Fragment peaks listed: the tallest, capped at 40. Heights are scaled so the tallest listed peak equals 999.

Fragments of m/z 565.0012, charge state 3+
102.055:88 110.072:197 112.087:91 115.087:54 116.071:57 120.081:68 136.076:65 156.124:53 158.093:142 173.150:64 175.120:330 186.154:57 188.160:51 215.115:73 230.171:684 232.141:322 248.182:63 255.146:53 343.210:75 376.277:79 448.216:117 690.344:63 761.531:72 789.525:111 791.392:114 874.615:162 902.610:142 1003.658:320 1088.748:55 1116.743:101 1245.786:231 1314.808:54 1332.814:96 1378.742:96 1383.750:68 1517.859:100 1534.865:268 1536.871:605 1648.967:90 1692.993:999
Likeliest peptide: (+229.16)-TK(+229.16)TITIESEGR (confident, 99%)
Mass error: -0.3 ppm
Species: Homo sapiens
Order not fixed by the main ion series: T1-T3
Marked peaks: precursor = 1692.993, tag ion = 230.171, y(1) = 175.120, y(2) = 232.141, b(5) = 1003.658, b(7) = 1245.786, a(4) = 874.615, b(4) = 902.610, y(1)-17 = 158.093, y(4) = 448.216, y(7) = 791.392, b(3) = 789.525, b(6) = 1116.743, b(8) = 1332.814, imm R-17 = 112.087, imm E = 102.055, y(2)-17 = 215.115, a(3) = 761.531, y(6) = 690.344, a(6) = 1088.748, b(8)-18 = 1314.808

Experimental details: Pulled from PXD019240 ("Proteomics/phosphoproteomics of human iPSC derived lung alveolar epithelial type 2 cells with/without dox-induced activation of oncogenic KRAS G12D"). Species of origin: Homo sapiens. For digestion, trypsin was used. The instrument used was Q Exactive HF-X. Fragment m/z values are singly charged equivalents where a charge could be assigned, and as recorded otherwise.